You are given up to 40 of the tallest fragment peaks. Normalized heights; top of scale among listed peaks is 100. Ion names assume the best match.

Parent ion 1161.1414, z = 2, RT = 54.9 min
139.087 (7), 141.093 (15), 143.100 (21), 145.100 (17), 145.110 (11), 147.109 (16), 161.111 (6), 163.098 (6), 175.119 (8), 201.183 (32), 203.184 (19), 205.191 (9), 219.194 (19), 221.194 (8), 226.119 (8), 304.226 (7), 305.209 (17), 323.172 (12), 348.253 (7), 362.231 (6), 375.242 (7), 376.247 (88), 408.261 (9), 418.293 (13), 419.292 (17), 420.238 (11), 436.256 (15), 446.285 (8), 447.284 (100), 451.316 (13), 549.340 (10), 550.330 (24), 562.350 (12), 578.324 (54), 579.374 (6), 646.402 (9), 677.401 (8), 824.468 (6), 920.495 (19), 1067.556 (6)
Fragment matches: {"226.119": "int PQ", "305.209": "intact tag", "323.172": "int PPQ", "348.253": "a1", "376.247": "b1", "419.292": "a2", "436.256": "int PPQI", "447.284": "b2", "451.316": "y1", "549.340": "int PPQII", "550.330": "a3", "562.350": "y2-NH3", "578.324": "b3", "579.374": "y2", "920.495": "y5", "1067.556": "y6"}
ID: [+304.2054]-AAMPPQIIQFPEDQK[+304.2054]
Certainty: confident
Modifications: an iTRAQ 8-plex tag on the N-terminus and an iTRAQ 8-plex tag on K15
Elemental formula: C91[13C]14H169N25[15N]2O29S
Precursor error: -1.2 ppm
Matched intensity: 60%
Species: Homo sapiens
Stretches of unproven order: P4-Q9, P11-D13

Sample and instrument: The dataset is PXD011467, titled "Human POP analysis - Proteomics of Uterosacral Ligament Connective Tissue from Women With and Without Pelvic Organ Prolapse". The sample is from Homo sapiens. Sample conditions: material: uterosacral ligament connective tissue. Proteolysis: trypsin. Run on Q Exactive.